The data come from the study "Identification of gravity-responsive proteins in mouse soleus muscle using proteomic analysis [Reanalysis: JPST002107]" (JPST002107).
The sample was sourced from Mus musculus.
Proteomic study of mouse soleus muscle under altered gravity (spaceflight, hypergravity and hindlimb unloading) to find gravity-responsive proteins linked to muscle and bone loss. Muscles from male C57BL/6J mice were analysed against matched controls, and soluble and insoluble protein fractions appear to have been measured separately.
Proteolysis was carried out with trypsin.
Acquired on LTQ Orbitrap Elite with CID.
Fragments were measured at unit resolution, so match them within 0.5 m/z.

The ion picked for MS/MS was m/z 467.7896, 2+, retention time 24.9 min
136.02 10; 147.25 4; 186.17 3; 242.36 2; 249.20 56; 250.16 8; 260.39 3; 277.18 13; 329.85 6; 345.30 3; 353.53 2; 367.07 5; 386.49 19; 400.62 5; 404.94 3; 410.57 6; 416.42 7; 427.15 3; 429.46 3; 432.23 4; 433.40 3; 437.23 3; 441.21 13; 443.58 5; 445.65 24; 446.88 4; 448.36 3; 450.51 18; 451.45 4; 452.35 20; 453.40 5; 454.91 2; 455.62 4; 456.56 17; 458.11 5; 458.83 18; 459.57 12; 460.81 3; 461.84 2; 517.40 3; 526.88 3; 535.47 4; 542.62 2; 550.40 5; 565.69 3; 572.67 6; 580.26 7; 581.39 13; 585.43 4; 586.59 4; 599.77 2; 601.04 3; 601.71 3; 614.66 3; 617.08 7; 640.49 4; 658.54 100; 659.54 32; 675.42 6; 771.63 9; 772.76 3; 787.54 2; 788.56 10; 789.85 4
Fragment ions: 147.25: y1, 416.42: y4, 658.54: y6, 771.63: y7, 386.49: y7++, 277.18: b2, 675.42: b6, 788.56: b7, 249.20: a2, 458.83: precursor-H2O++, 659.54: y6 13C, 772.76: y7 13C
Proposed peptide: YLGK(cam)GVLK
Estimated probability: 70%
Lower-ranked matches: nothing close
Neutral mass: 933.565 Da